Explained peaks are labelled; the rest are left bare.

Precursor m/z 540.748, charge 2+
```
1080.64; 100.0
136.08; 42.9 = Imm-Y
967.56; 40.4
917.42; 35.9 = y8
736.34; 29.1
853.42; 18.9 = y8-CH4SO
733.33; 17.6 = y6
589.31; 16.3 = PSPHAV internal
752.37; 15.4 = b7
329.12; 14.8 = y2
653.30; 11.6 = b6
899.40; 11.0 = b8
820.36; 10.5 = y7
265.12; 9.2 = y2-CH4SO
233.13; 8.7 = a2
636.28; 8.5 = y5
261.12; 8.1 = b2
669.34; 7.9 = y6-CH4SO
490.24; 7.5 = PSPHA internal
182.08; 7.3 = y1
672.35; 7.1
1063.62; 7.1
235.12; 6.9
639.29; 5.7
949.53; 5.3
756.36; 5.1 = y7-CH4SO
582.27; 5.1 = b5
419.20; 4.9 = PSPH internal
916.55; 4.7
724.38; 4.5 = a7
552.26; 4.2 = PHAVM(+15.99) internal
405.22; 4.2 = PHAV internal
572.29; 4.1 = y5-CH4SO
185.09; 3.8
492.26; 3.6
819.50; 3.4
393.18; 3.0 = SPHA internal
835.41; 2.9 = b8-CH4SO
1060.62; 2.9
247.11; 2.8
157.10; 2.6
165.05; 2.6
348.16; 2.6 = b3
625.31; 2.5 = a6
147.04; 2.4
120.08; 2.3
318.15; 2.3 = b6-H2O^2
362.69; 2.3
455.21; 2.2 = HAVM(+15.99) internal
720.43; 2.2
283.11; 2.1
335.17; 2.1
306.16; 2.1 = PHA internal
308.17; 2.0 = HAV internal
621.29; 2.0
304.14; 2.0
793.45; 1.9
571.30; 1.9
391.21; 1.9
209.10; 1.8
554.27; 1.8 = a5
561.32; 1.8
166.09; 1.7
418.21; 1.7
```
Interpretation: YPSPHAVM(+15.99)Y
Estimated probability: 0.99
Modifications: oxidation on M8 | Calculated monoisotopic mass: 1079.4746 Da | Bonds covered: 8 of 8 | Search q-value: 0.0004 | From protein: Serum response factor (SRF, P11831) | Residues: 409-417 | Protein's organism: Homo sapiens

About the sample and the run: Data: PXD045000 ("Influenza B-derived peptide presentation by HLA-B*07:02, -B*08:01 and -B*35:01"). Species sampled: Homo sapiens. Sample conditions: strain: C1R.B*35:01; material: B-lymphoblastoid cells; genotype: transfected with HLA-B*35:01; treatment: uninfected; extract: HLA class I peptides immunopurified with W6/32 antibody; fraction: pool 6. Protease: none. Acquired on Q Exactive.